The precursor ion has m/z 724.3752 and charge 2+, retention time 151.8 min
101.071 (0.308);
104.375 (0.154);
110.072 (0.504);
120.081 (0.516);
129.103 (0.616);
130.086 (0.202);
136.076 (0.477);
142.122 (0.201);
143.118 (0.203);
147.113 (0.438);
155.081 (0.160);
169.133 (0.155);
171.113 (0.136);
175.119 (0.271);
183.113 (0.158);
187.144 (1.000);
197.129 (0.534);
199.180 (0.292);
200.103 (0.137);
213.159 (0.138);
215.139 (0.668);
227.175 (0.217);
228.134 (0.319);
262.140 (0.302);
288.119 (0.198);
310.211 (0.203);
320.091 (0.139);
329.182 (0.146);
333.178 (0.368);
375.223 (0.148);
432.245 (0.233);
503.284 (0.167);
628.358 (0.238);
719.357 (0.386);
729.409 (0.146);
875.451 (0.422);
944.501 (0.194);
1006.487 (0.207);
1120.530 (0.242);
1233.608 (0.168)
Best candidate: ITLNMGVSEAVADK
Estimated confidence: secure, 99%
Formula: C61H106N16O22S; Precursor error: -2.1 ppm; Matched intensity: 61%; Protein: Large ribosomal subunit protein uL5 (rplE, Q7WRB1); Precursor neutral mass: 1446.736 Da; Order taken from the database: I1-T2, G6-V7, S8-E9
Fragment ions: y1-H2O 129.10 | y1-NH3 130.09 | int. AV-CO 143.12 | y1 147.11 | int. AV 171.11 | a2 187.14 | b2-H2O 197.13 | b2 215.14 | int. LN 228.13 | y2 262.14 | int. SEA 288.12 | b3-H2O 310.21 | int. TLN 329.18 | y3 333.18 | y4 432.25 | y5 503.28 | y7 719.36 | y9 875.45 | y10 1006.49 | y11 1120.53 | y12 1233.61

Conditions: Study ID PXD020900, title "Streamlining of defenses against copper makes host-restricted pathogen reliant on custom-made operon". Taxon: Bordetella bronchiseptica. Recorded for this sample: material: cells; medium: Stainer-Scholte medium. The peptides come from proteins digested with trypsin. For these measurements the instrument was Q Exactive.